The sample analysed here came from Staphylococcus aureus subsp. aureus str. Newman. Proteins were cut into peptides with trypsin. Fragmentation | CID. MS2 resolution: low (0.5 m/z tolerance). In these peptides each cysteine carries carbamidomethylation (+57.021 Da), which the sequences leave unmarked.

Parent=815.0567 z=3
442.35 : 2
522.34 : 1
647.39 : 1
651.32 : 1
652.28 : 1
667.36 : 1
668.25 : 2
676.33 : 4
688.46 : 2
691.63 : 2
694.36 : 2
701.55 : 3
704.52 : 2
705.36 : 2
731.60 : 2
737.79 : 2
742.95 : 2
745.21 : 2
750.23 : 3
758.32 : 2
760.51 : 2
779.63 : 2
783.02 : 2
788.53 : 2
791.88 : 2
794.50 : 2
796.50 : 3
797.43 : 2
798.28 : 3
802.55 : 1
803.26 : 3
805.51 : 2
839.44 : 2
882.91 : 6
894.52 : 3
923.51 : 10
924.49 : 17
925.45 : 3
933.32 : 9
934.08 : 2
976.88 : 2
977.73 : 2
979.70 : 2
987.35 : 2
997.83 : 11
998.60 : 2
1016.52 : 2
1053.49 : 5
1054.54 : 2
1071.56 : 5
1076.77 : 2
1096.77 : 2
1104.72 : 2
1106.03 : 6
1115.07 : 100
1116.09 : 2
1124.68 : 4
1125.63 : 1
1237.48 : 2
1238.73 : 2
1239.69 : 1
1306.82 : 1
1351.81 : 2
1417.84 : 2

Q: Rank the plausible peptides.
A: TISFETSTSSVSK(+8)GESLYDTCK(+8)
Confidence: confident, 99%

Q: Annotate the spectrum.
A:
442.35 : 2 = ?
522.34 : 1 = ?
647.39 : 1 = ?
651.32 : 1 = ?
652.28 : 1 = ?
667.36 : 1 = ?
668.25 : 2 = ?
676.33 : 4 = y5-H2O
688.46 : 2 = ?
691.63 : 2 = ?
694.36 : 2 = y5
701.55 : 3 = ?
704.52 : 2 = ?
705.36 : 2 = ?
731.60 : 2 = ?
737.79 : 2 = ?
742.95 : 2 = ?
745.21 : 2 = ?
750.23 : 3 = ?
758.32 : 2 = ?
760.51 : 2 = ?
779.63 : 2 = ?
783.02 : 2 = ?
788.53 : 2 = ?
791.88 : 2 = ?
794.50 : 2 = ?
796.50 : 3 = ?
797.43 : 2 = ?
798.28 : 3 = ?
802.55 : 1 = ?
803.26 : 3 = ?
805.51 : 2 = ?
839.44 : 2 = ?
882.91 : 6 = y16^2
894.52 : 3 = y7
923.51 : 10 = ?
924.49 : 17 = y17-H2O^2
925.45 : 3 = ?
933.32 : 9 = y17^2
934.08 : 2 = ?
976.88 : 2 = ?
977.73 : 2 = ?
979.70 : 2 = ?
987.35 : 2 = ?
997.83 : 11 = y18^2
998.60 : 2 = ?
1016.52 : 2 = ?
1053.49 : 5 = ?
1054.54 : 2 = ?
1071.56 : 5 = y19^2
1076.77 : 2 = ?
1096.77 : 2 = ?
1104.72 : 2 = ?
1106.03 : 6 = y20-H2O^2
1115.07 : 100 = y20^2
1116.09 : 2 = ?
1124.68 : 4 = ?
1125.63 : 1 = ?
1237.48 : 2 = ?
1238.73 : 2 = ?
1239.69 : 1 = ?
1306.82 : 1 = ?
1351.81 : 2 = ?
1417.84 : 2 = ?